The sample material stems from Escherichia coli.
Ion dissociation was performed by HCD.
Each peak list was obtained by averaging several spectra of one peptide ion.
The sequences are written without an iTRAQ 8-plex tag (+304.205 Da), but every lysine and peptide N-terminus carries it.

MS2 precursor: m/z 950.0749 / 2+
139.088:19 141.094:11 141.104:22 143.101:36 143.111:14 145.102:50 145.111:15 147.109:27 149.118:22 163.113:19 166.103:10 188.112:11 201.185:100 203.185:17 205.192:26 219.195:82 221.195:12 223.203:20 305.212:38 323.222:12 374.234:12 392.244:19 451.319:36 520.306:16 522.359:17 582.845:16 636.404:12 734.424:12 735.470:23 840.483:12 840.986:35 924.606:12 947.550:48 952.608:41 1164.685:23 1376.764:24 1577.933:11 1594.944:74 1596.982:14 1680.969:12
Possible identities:
1. SQKPDVNAK	99%
Molecular formula: C62[13C]21H143N22[15N]3O24
Explained intensity: 29%
Bond coverage: 7 of 8
Fragment annotation: 305.212: tag ion, 392.244: b1, 451.319: y1, 520.306: b2, 522.359: y2, 582.845: b5^2+, 636.404: y3, 735.470: y4, 924.606: a3, 947.550: y6, 952.608: b3, 1164.685: b5